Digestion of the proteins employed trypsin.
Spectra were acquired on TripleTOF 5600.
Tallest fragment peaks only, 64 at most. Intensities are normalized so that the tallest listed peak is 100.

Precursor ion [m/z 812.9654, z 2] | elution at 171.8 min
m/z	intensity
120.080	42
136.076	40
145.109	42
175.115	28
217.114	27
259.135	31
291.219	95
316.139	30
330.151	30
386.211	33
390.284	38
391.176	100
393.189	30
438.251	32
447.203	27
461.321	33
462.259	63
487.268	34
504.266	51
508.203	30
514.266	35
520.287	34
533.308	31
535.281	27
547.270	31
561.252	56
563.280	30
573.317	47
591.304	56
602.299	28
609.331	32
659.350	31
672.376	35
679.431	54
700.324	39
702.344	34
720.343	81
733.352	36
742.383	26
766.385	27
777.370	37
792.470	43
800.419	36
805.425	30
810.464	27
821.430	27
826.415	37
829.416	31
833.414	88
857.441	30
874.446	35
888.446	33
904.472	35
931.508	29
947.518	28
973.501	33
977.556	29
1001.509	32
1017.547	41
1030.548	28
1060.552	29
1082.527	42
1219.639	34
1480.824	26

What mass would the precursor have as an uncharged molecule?
Mass (neutral) 1623.916 Da, computed as (m/z − 1.00728) × 2.

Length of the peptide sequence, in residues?
A total of 12 residues.

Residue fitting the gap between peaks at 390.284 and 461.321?
The spacing of 71.037 matches alanine (A), whose residue mass is 71.037.

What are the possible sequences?
#1 [+144.1021]-MDISELLAFAVK[+144.1021]	99%

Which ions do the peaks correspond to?
291.219 = y1, 390.284 = y2, 461.321 = y3, 679.431 = y5, 391.176 = b2, 504.266 = b3, 591.304 = b4, 720.343 = b5, 833.414 = b6, 1017.547 = b8, 805.425 = a6, 120.080 = imm(F), 145.109 = intact tag

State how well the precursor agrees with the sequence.
Referenced to the computed m/z of 812.9648, the error is +0.8 ppm.

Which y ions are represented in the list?
y1, y2, y3 and y5.

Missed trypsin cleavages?
No, none.